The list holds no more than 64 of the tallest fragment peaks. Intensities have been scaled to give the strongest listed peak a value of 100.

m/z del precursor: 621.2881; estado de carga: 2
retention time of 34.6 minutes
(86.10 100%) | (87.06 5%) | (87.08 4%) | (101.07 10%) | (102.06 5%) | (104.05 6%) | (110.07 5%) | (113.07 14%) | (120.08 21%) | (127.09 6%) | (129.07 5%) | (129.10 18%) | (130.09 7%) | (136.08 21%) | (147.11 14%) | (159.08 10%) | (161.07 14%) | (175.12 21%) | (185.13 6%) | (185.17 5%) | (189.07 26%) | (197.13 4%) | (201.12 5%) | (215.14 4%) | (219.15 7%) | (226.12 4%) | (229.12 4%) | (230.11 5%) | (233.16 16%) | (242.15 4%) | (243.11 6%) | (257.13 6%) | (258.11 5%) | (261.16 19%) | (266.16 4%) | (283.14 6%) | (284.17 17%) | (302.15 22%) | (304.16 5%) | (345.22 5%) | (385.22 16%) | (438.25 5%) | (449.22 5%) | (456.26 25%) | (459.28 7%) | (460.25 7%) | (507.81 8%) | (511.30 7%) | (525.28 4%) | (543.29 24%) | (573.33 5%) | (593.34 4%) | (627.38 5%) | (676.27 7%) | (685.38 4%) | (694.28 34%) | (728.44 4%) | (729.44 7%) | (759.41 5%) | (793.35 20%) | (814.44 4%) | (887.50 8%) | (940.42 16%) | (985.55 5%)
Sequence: GMIFVC(triox)SATHK
Conf.: 90%
Modifications: trioxidation on C6
Molecular formula: C52H84N14O17S2
Monoisotopic mass: 1240.5580 Da
Backbone bonds with an ion: 9 of 10
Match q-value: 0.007
Protein: Splicing factor 3B subunit 3 (SF3B3, Q15393)
Location: 284-294
Species: Homo sapiens
Order not shown by the fragments: G1-M2
Peak assignments: 86.10 -> immonium L/I; 694.28 -> y6+; 189.07 -> b2+; 456.26 -> y4+; 543.29 -> y5+; 302.15 -> b3+; 120.08 -> immonium F; 793.35 -> y7+; 261.16 -> int(IF); 129.10 -> y1-H2O+; 284.17 -> y2+; 385.22 -> y3+; 233.16 -> int(IF-CO); 940.42 -> y8+; 161.07 -> a2+; 147.11 -> y1+; 159.08 -> int(SA); 130.09 -> y1-NH3+; 676.27 -> y6-H2O+; 104.05 -> immonium M; 110.07 -> immonium H; 438.25 -> y4-H2O+; 449.22 -> b4+; 266.16 -> y2-H2O+; 525.28 -> y5-H2O+

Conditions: The sample material stems from Homo sapiens. RNA pull-down with streptavidin magnetic beads; eluted proteins were run on SDS-PAGE and Coomassie stained, then in-gel digested with trypsin and desalted on C18; analysed by nanoLC-MS/MS (60 min gradient, C18) on a Q Exactive HF-X with DDA in positive mode. Sample conditions: treatment: bait: biotinylated LINC00955 RNA probe. Proteins were cut into peptides with trypsin. Fragmentation technique: HCD.